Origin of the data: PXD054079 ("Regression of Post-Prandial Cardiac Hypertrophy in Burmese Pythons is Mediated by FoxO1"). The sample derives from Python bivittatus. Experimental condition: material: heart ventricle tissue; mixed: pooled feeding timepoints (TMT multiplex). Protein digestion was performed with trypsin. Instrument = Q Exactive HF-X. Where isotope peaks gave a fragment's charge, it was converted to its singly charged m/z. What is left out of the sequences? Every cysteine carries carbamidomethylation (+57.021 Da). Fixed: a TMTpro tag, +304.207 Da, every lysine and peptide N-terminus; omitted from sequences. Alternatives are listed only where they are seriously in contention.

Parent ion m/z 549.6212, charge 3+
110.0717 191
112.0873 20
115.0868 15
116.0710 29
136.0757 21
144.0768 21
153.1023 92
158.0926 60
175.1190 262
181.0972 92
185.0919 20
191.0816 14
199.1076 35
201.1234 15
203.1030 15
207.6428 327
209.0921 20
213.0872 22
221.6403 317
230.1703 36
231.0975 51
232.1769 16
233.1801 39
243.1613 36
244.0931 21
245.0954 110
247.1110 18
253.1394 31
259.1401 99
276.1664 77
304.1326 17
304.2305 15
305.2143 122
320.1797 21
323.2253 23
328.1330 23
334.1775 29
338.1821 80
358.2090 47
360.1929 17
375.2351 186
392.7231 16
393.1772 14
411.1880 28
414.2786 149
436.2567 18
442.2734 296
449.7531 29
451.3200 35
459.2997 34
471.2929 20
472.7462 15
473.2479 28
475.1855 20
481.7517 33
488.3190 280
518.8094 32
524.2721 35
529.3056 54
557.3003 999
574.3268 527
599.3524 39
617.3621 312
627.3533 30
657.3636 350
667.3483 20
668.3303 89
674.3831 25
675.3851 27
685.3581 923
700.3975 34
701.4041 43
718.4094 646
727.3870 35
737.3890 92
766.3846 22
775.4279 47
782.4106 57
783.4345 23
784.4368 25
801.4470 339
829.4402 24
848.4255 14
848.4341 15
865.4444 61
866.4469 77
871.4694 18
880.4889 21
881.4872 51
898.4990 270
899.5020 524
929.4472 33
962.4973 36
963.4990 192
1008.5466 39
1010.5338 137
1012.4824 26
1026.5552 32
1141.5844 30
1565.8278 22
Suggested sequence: HDQPM[Oxidation]TEIVTR
Match confidence: high
Mass error: -0.0 ppm | Explained intensity: 67% | Neutral mass: 1645.842 Da | Residues whose order the peaks leave open: none
Ion assignments: 110.07 (imm(H)), 112.09 (imm(R-NH3)), 158.09 (y1-NH3), 175.12 (y1), 201.12 (int. VT), 203.10 (int. TE-CO), 213.09 (int. TE-H2O), 221.64 (b1(2+)), 231.10 (int. TE), 244.09 (int. DQ), 245.10 (int. PM[Oxidation]), 259.14 (y2-NH3), 276.17 (y2), 305.21 (cleaved tag), 334.18 (b3-H2O(2+)), 358.21 (y3-NH3), 375.24 (y3), 414.28 (a1), 442.27 (b1), 449.75 (y8-CH4SO(2+)), 471.29 (y4-NH3), 472.75 (y8-H2O(2+)), 475.19 (int. PM[Oxidation]TE), 481.75 (y8(2+)), 488.32 (y4), 529.31 (a2), 557.30 (b2), 599.35 (y5-H2O), 617.36 (y5), 657.36 (a3), 667.35 (b3-H2O), 668.33 (b3-NH3), 685.36 (b3), 700.40 (y6-H2O), 718.41 (y6), 782.41 (b4), 801.45 (y7-CH4SO), 848.43 (y7-NH3), 865.44 (y7), 898.50 (y8-CH4SO), 929.45 (b5), 962.50 (y8), 1012.48 (b6-H2O), 1026.56 (y9-CH4SO), 1141.58 (y10-CH4SO)